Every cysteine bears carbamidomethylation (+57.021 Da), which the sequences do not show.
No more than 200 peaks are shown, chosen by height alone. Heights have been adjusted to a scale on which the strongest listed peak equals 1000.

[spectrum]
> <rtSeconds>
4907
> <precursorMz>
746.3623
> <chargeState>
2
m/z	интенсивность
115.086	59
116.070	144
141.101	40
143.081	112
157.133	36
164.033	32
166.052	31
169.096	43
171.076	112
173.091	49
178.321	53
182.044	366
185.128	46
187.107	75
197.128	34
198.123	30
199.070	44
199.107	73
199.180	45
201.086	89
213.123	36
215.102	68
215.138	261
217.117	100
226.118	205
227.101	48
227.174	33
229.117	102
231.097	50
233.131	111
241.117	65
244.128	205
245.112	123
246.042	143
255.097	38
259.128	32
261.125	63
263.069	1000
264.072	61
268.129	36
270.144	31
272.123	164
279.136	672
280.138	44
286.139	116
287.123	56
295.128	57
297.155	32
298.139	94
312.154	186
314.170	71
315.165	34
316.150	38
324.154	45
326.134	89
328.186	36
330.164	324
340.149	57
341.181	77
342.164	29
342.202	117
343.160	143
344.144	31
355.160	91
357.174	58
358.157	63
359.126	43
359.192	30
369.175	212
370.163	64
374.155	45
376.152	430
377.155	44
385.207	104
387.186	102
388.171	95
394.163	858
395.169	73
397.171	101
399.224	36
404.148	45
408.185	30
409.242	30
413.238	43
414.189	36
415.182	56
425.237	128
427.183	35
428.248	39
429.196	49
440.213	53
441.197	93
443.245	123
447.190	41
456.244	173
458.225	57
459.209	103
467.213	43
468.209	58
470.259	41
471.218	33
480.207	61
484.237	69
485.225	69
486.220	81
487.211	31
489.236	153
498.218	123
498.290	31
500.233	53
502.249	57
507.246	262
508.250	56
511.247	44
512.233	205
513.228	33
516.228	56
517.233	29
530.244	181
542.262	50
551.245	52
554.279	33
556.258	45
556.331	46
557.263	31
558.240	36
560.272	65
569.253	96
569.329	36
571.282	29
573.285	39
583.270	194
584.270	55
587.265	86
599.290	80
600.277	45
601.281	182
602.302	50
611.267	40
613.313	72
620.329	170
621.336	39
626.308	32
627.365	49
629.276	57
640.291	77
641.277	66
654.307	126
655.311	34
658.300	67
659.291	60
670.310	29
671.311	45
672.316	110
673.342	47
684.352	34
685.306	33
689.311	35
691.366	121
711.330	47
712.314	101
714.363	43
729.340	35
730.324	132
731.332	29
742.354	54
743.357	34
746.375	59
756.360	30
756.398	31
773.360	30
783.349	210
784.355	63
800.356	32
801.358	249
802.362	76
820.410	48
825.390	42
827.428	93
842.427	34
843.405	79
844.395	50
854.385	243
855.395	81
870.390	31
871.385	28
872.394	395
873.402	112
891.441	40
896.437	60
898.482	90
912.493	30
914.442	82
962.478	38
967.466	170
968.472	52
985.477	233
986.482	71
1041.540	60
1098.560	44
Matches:
  AATE(me)E(me)AAEALIDM(ox)L, probability 0.45
  AATE(me)EAAE(me)ALIDM(ox)L, probability 0.40
Fragment ions, taking the likeliest candidate:
263.069: internal-DM(ox)
394.163: y3
279.136: y2
376.152: y3-H2O
872.394: b9
330.164: y3-CH4SO
507.246: y4
215.138: y2-CH4SO
801.358: b8
854.385: b9-H2O
985.477: b10
369.175: b4-H2O
783.349: b8-H2O
244.128: b3
226.118: b3-H2O
512.233: b5-H2O
583.270: b6-H2O
601.281: b6
530.244: b5
620.329: y5
967.466: b10-H2O
272.123: internal-AAE
489.236: y4-H2O
343.160: internal-AAEA
654.307: b7-H2O
245.112: internal-TE(me)
443.245: y4-CH4SO
691.366: y6
342.202: internal-LID
286.139: internal-E(me)AA
873.402: b9+i
143.081: b2
672.316: b7
385.207: internal-AEAL
459.209: internal-ATE(me)E(me)
229.117: internal-ID
387.186: b4
217.117: internal-TE(me)-CO
388.171: internal-TE(me)E(me)
298.139: internal-ATE(me)-H2O
898.482: y9-CH4SO
201.086: internal-AE
855.395: b9-H2O+i
802.362: b8+i
187.107: internal-E(me)A-CO
395.169: y3+i
314.170: internal-EAL
986.482: b10+i
215.102: internal-E(me)A
261.125: y2-H2O
358.157: internal-E(me)E(me)A
784.355: b8-H2O+i
264.072: internal-DM(ox)+i
1041.540: y10-CH4SO
115.086: a2
340.149: internal-E(me)E(me)A-H2O
502.249: a5
415.182: internal-E(me)AAE
287.123: internal-E(me)E(me)
508.250: y4+i
584.270: b6-H2O+i
968.472: b10-H2O+i
844.395: a9
173.091: internal-AT
627.365: y6-CH4SO
429.196: internal-E(me)E(me)AA
227.101: internal-TE(me)-H2O
820.410: y7
556.331: y5-CH4SO
185.128: internal-AL
199.180: internal-LI-CO
280.138: y2+i
377.155: y3-H2O+i
1098.560: b11
714.363: p-CH4SO^2
413.238: internal-ALID
891.441: y8
621.336: y5+i
573.285: a6
316.150: internal-ATE(me)
962.478: y9
157.133: internal-AL-CO
268.129: internal-E(me)AA-H2O
655.311: b7-H2O+i
227.174: internal-LI
259.128: internal-E(me)E(me)-CO
359.192: a4
773.360: a8

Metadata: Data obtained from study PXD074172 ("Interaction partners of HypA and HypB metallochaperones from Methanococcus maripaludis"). This sample is of Methanococcus maripaludis origin. The study identifies proteins that interact with the nickel metallochaperones HypA and HypB in the methanogen Methanococcus maripaludis. Strep-tagged HypA or HypB was overexpressed in M. maripaludis and affinity purified, and co-purifying proteins were identified by LC-MS/MS. Sample details: material: Strep-Tactin affinity-purified protein complexes. Cleavage enzyme: trypsin. Source instrument: Orbitrap Fusion Lumos.